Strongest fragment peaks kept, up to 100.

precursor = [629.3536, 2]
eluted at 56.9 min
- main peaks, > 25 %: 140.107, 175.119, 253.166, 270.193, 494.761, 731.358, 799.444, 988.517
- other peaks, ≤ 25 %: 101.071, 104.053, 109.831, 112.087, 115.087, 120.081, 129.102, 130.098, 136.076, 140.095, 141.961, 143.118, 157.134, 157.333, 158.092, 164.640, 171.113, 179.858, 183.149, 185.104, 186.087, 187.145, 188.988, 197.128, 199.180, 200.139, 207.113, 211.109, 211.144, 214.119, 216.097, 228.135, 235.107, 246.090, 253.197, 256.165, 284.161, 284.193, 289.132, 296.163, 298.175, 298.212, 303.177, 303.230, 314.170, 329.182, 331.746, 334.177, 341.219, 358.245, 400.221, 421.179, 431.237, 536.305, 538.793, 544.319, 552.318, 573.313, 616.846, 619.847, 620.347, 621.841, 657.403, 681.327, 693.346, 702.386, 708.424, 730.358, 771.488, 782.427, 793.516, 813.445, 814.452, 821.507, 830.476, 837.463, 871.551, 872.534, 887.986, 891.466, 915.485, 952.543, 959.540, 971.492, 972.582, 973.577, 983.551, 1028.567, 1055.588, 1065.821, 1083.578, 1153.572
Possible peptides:
1. LRPPIMIMMR [0.99]
PTMs: none | Calculated mass: 1256.6920 Da | Error: +0.5 ppm | Cleavages seen: 7 of 9 | Source protein: Lanosterol 14-alpha demethylase (CYP51A1, Q16850) | Taxon: Homo sapiens | Stretches of unproven order: L1-R2, P4-I5
Fragment annotation: imm M at 104.05, imm R-NH3 at 112.09, y1-NH3 at 158.09, y1 at 175.12, PI-CO internal at 183.15, PI internal at 211.14, b2-NH3 at 253.17, b2 at 270.19, y2-NH3 at 289.13, y8++ at 494.76, prec-H2O++ at 620.35, y5 at 681.33, b6 at 708.42, a7 at 793.52, b7 at 821.51, y7 at 891.47, b8 at 952.54, y8-NH3 at 971.49, y8 at 988.52

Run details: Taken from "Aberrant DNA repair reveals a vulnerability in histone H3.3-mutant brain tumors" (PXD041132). Organism of origin: Homo sapiens. The sample: strain: U2OS; material: cells (histone gel bands from total extract). Proteins were proteolysed with trypsin. Spectra were acquired by HCD fragmentation; the instrument was Q Exactive HF.